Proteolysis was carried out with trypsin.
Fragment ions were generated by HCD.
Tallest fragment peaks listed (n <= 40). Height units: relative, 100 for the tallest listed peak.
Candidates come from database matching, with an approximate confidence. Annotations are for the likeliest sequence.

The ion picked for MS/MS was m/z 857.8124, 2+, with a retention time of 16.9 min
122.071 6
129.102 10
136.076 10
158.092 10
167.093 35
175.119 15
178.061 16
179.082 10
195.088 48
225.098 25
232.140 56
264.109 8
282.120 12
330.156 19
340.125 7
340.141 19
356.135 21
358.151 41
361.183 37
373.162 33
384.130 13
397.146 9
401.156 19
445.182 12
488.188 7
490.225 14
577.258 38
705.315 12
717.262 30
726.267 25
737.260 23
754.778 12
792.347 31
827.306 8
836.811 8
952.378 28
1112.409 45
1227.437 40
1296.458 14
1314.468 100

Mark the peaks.
mz,ion
175.12,y1
232.14,y2
361.18,y3
490.23,y4
577.26,y5
705.32,y6
792.35,y7
952.38,y8
1112.41,y9
1227.44,y10
1314.47,y11
726.27,y12^2
754.78,y13^2
401.16,b3
488.19,b4
158.09,y1-17
1296.46,y11-18
717.26,y12-18^2
179.08,a1
373.16,a3
167.09,GH-28 internal
195.09,GH internal
225.10,HS internal
264.11,GHS-18 internal
282.12,GHS internal
340.13,HSD internal
397.15,GHSD internal
136.08,imm Y

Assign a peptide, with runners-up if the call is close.
[+43.0058]-YGHSDC[+57.0215]C[+57.0215]SQSEEGR (0.99)

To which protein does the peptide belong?
Alpha-fetoprotein (AFP, P02771), residues 108 to 121.

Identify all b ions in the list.
b3 and b4.

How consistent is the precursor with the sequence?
-0.3 ppm, based on a calculated m/z of 857.8126.